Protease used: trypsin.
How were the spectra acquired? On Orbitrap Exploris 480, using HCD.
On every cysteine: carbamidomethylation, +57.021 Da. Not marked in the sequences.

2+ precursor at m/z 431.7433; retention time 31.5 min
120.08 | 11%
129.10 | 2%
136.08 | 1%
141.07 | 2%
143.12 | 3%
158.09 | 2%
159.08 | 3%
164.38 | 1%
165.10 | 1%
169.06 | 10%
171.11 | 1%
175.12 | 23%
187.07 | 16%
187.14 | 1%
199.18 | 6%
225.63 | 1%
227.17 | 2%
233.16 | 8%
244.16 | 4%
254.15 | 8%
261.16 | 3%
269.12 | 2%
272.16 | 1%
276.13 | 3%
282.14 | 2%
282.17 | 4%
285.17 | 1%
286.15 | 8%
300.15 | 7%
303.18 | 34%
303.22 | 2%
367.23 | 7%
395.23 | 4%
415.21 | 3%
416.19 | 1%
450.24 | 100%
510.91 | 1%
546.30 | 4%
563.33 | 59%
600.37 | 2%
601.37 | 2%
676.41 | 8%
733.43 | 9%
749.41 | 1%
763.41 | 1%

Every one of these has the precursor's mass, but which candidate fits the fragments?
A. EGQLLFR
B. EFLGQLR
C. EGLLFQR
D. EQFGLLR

It is C, EGLLFQR.

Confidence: confident, 99%
Peak identities: 450.24 = y3 | 563.33 = y4 | 303.18 = y2 | 175.12 = y1 | 187.07 = b2 | 120.08 = immonium F | 169.06 = b2-H2O | 733.43 = y6 | 676.41 = y5 | 286.15 = y2-NH3 | 233.16 = int(LF-CO) | 300.15 = b3 | 199.18 = int(LL-CO) | 282.17 = y4(2+) | 395.23 = b4-H2O | 546.30 = y4-NH3 | 261.16 = int(LF) | 143.12 = int(GL-CO) | 276.13 = int(FQ) | 159.08 = a2 | 227.17 = int(LL) | 158.09 = y1-NH3 | 285.17 = y2-H2O | 171.11 = int(GL) | 272.16 = a3